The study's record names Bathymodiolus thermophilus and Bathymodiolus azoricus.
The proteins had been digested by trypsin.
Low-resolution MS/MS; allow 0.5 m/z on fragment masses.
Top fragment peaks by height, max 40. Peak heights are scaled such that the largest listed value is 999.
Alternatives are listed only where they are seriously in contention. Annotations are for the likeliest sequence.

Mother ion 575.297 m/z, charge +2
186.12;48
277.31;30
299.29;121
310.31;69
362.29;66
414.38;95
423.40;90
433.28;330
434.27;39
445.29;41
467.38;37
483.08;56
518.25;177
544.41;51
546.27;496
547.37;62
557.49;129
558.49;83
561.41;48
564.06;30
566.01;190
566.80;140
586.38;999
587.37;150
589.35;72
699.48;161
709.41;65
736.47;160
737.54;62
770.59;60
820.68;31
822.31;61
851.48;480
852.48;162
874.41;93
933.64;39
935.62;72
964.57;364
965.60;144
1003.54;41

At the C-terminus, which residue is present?
Lysine, i.e. K.

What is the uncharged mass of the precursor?
1148.579 Da, from (m/z − 1.00728) × 2.

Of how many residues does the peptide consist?
Residue count: 10.

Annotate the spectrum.
589.35,y5
736.47,y6 +F
851.48,y7 +D
964.57,y8 +L
518.25,y9^2 +A
186.12,b2 +NA
299.29,b3 +L
414.38,b4 +D
561.41,b5 +F
1003.54,b9
544.41,b5-17
874.41,a8
737.54,y6 M+1
852.48,y7 M+1
965.60,y8 M+1

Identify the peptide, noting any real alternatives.
NALDFNNLTK (confident)